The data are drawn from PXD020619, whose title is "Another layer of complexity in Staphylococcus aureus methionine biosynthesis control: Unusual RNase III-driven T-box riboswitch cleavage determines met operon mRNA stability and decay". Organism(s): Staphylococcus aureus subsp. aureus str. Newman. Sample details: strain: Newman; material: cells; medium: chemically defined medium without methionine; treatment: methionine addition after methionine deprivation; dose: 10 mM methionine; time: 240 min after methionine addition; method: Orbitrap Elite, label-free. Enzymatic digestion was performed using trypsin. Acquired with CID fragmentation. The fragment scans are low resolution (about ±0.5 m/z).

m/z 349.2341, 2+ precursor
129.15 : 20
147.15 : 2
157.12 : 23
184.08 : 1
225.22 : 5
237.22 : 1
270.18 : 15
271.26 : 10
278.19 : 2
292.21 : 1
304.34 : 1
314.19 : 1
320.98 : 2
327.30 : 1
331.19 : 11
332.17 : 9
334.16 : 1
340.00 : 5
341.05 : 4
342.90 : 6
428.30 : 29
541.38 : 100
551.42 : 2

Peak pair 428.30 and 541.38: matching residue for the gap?
Taking the difference yields 113.08, in agreement with leucine or isoleucine (L/I), residue mass 113.08.

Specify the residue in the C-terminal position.
Residue: lysine (K).

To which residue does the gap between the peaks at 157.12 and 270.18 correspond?
That is a gap of 113.06, so it matches leucine or isoleucine (L/I) (residue mass 113.08).

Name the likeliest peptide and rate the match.
- GVLPIAK (0.99)

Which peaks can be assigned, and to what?
y5 at 541.38, y4 at 428.30, b2 at 157.12, a2 or y1-H2O at 129.15, b3 at 270.18, y3 at 331.19, y6(2+) at 320.98, b6 at 551.42, y1 at 147.15

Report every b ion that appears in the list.
b2, b3 and b6.